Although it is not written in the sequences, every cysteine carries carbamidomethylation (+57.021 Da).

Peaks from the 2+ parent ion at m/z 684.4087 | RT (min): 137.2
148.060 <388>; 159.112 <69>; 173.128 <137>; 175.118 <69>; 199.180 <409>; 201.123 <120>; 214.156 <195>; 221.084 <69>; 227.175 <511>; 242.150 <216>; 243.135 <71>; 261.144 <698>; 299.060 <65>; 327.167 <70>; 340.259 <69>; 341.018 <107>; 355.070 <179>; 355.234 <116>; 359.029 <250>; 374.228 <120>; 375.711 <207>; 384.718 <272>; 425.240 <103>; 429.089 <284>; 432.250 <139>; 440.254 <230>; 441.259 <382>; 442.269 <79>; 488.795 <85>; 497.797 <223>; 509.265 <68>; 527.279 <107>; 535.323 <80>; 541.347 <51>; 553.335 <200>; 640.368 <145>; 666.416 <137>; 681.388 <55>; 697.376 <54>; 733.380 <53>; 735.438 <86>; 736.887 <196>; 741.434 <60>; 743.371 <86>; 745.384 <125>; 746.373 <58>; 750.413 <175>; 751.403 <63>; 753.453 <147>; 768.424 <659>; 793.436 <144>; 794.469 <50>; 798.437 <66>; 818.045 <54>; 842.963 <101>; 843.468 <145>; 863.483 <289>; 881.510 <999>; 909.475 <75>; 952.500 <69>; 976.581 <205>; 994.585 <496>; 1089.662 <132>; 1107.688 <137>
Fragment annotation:
148.060: y1 +E
261.144: y2 +L
374.228: y3 +L
242.150: b2 +QL
355.234: b3 +L
442.269: b4 +S
768.424: b8
881.510: b9 +L
994.585: b10 +I
243.135: y2-H2O
425.240: b4-NH3
750.413: b8-H2O
751.403: b8-NH3
976.581: b10-H2O
1089.662: b11-H2O
214.156: a2
173.128: int. LS-CO
199.180: int. LL-CO
201.123: int. LS
227.175: int. LL
327.167: int. PGTA
340.259: int. LIL
553.335: int. PGTALI
Candidate: QLLSPGTALILLE
Estimated probability: 0.99
PTMs: none | Chemical formula: C63H110N14O19 | Calculated mass: 1366.8072 Da | Error: -3.2 ppm | Intensity explained: 54% | Precursor neutral mass: 1366.803 Da | Order taken from the database: Q1-L2, P5-A8

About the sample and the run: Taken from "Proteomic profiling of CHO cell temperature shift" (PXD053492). The specimen is from Cricetulus griseus. Sample details: strain: CHO-K1 (monoclonal antibody producing); material: cells; medium: SFM-II; treatment: 37 °C (no shift). Peptides were produced with trypsin as the protease. Note that the data were acquired on Orbitrap Eclipse with HCD fragmentation.